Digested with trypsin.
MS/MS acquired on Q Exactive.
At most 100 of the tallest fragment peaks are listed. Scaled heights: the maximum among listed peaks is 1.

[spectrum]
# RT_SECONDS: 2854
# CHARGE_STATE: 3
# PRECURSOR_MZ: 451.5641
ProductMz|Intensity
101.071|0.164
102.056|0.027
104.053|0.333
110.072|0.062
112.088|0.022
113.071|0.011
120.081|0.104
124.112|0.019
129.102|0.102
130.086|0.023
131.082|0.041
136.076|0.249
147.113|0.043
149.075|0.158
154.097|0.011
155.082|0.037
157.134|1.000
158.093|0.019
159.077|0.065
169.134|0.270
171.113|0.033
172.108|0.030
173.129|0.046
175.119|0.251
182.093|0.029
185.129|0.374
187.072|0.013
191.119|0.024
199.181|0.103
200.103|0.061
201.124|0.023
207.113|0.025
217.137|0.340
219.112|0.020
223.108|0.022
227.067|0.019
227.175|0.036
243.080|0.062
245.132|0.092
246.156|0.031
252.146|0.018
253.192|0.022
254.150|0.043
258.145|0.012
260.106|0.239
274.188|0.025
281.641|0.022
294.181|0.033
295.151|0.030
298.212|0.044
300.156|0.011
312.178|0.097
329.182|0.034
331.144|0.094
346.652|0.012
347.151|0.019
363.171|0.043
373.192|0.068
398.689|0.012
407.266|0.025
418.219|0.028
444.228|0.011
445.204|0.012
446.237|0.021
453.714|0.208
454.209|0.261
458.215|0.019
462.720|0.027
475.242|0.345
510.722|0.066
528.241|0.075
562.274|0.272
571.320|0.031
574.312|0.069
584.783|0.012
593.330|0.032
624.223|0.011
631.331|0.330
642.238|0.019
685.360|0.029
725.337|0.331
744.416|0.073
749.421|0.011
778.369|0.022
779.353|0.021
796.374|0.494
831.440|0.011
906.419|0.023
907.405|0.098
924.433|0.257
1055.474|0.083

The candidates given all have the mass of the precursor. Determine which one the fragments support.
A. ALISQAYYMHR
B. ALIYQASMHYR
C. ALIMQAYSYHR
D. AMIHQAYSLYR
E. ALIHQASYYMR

Result: C, ALIMQAYSYHR.

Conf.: 0.99
What each peak is:
| m/z | ion |
|---|---|
| 101.071 | immonium Q |
| 104.053 | immonium M |
| 110.072 | immonium H |
| 112.088 | immonium R-NH3 |
| 136.076 | immonium Y |
| 157.134 | a2 |
| 158.093 | y1-NH3 |
| 172.108 | int. QA-CO |
| 175.119 | y1 |
| 185.129 | b2 |
| 199.181 | int. LI-CO |
| 200.103 | int. QA |
| 217.137 | int. IM-CO |
| 227.175 | int. LI |
| 245.132 | int. IM |
| 260.106 | int. MQ |
| 281.641 | y4++ |
| 295.151 | y2-NH3 |
| 298.212 | b3 |
| 312.178 | y2 |
| 331.144 | int. MQA |
| 363.171 | y5++ |
| 373.192 | int. IMQ |
| 398.689 | y6++ |
| 444.228 | int. IMQA |
| 453.714 | y7-H2O++ |
| 454.209 | y7-NH3++ |
| 458.215 | y3-NH3 |
| 462.720 | y7++ |
| 475.242 | y3 |
| 528.241 | y8++ |
| 562.274 | y4 |
| 584.783 | y9++ |
| 725.337 | y5 |
| 778.369 | y6-H2O |
| 779.353 | y6-NH3 |
| 796.374 | y6 |
| 906.419 | y7-H2O |
| 907.405 | y7-NH3 |
| 924.433 | y7 |
| 1055.474 | y8 |
Likely co-fragmented peptide: ASLGVGWGR [z=2] - b2 159.077, b4 329.182, y3 418.219, y5 574.312, y6 631.331, y7 744.416